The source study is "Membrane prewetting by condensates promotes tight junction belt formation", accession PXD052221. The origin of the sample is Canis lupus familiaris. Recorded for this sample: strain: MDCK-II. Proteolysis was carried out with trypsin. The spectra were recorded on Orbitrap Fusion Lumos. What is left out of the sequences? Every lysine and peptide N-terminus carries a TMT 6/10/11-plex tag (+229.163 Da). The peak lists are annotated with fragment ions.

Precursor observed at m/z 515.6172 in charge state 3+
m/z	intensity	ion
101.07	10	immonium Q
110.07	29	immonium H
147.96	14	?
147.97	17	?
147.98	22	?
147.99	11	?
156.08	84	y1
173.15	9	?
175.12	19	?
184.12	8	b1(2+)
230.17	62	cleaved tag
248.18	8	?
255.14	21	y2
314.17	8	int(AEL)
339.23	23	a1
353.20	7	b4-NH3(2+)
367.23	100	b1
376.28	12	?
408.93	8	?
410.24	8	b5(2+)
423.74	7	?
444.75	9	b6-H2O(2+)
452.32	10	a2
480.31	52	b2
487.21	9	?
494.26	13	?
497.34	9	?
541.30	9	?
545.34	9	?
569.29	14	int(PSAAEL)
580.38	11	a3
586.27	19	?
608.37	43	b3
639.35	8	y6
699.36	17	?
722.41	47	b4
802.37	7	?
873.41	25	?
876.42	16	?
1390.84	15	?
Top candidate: HIQNPSAAELVH
Posterior probability: 0.99
Molecular formula: C65[13C]4H110N19[15N]O20
Calculated mass: 1543.8310 Da
Precursor error: -0.8 ppm
Matched intensity: 67%
Cleavages seen: 8 of 11
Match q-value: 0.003